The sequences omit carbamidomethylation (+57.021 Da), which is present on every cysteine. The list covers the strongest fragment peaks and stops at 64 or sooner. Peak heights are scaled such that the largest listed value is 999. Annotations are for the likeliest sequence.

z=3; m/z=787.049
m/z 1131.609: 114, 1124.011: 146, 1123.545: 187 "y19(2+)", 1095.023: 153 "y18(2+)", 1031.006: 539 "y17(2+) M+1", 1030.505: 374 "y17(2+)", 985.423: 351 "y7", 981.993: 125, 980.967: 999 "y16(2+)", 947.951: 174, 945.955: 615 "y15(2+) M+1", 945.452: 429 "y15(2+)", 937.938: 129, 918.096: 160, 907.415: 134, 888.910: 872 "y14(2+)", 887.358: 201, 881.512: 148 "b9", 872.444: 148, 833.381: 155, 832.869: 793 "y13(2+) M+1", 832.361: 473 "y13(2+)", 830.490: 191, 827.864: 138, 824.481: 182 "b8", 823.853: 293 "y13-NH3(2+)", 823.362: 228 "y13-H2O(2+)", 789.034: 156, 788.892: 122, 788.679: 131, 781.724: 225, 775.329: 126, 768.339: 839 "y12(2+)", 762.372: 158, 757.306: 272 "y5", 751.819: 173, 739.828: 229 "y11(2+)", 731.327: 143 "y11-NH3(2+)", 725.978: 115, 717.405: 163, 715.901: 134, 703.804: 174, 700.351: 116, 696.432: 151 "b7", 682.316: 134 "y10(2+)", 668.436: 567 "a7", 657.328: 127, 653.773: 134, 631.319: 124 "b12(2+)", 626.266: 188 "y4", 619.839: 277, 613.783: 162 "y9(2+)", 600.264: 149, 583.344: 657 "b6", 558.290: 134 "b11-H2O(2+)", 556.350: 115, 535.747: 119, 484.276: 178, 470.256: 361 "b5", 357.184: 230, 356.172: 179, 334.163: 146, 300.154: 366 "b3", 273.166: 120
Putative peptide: LGEVALLQGN(deam)HQIVEMCYQR (probable)
Modifications: deamidation on N10; Elemental formula: C101H163N29O32S2; Bonds covered: 15 of 19; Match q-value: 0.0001; Source protein: Coatomer subunit alpha (COPA, P53621); Residues: 677-696; Taxon: Homo sapiens; Neutral mass: 2358.125 Da

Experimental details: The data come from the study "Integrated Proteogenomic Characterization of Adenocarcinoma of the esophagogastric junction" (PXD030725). Organism(s): Homo sapiens. Proteins were digested with trypsin. The data come from autoflex.